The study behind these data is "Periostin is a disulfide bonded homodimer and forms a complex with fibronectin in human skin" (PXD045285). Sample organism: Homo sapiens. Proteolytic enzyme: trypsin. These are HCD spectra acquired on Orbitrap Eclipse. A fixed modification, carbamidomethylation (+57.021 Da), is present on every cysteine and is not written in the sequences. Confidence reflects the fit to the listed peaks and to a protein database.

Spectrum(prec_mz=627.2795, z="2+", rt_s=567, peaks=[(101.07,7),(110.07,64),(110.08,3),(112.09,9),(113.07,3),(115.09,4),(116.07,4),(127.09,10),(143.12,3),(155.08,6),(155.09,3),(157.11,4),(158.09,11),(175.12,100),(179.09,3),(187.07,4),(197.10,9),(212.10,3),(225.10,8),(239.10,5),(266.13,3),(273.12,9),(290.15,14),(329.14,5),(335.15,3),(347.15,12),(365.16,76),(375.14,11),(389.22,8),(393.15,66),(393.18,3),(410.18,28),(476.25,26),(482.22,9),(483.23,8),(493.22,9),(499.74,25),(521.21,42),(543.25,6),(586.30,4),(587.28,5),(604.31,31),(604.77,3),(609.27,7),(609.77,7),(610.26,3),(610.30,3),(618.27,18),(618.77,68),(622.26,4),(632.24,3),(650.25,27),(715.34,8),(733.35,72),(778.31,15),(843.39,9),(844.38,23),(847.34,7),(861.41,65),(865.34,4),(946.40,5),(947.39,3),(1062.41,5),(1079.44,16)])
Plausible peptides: {"[-17.0265]-QGSHQEQSVDR": "99%"}
Mods: cyclisation to pyroglutamate on the N-terminus
Formula: C49H76N18O21
Monoisotopic mass: 1252.5432 Da
Error: +1.0 ppm
Intensity explained: 89%
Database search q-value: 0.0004
Protein: Filaggrin (FLG, P20930)
Residues: 2150-2160
Organism: Homo sapiens
Observed mass: 1252.544 Da
Stretches of unproven order: Q1-G2
Interpreted peaks: Imm-Q = 101.07; Imm-H = 110.07; Imm-R-NH3 = 112.09; y1-H2O+ = 157.11; y1-NH3+ = 158.09; y1+ = 175.12; int. SH-CO = 197.10; int. SH = 225.10; int. HQ = 266.13; y2-NH3+ = 273.12; y2+ = 290.15; a4+ = 365.16; b4-H2O+ = 375.14; y3+ = 389.22; b4+ = 393.15; int. GSHQ = 410.18; y4+ = 476.25; a5+ = 493.22; y8++ = 499.74; b5+ = 521.21; y9++ = 543.25; y5-H2O+ = 586.30; y5-NH3+ = 587.28; y5+ = 604.31; precursor-H2O++ = 618.27; precursor-NH3++ = 618.77; a6+ = 622.26; b6-H2O+ = 632.24; b6+ = 650.25; y6-H2O+ = 715.34; y6+ = 733.35; b7+ = 778.31; y7-H2O+ = 843.39; y7-NH3+ = 844.38; b8-H2O+ = 847.34; y7+ = 861.41; b8+ = 865.34; b9-H2O+ = 946.40; b9-NH3+ = 947.39; b10-NH3+ = 1062.41; b10+ = 1079.44